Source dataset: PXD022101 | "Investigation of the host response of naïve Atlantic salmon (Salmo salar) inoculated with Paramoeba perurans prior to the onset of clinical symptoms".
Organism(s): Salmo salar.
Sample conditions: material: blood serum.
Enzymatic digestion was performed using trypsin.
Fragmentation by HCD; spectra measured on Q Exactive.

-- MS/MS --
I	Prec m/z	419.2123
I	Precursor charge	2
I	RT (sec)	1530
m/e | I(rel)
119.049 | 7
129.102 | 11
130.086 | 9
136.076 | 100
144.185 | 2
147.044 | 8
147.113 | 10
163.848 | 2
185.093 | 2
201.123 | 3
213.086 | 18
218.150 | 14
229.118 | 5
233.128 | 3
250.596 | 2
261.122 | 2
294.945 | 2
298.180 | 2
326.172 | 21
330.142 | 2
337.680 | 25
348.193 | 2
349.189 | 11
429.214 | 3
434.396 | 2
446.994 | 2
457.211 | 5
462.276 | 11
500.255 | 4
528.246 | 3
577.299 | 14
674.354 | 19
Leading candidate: YPDLMAK
Conf.: very strong
Modified residues: none
Chemical formula: C38H60N8O11S
Neutral mass: 836.410 Da
Annotated peaks: 147.113 is y1; 218.150 is y2; 349.189 is y3; 462.276 is y4; 577.299 is y5; 674.354 is y6; 337.680 is y6²⁺; 261.122 is b2; 129.102 is y1-H2O; 130.086 is y1-NH3; 201.123 is y2-NH3; 233.128 is a2; 185.093 is internal PD-CO; 213.086 is internal PD; 229.118 is internal DL; 326.172 is internal PDL; 457.211 is internal PDLM; 528.246 is internal PDLMA; 136.076 is Imm-Y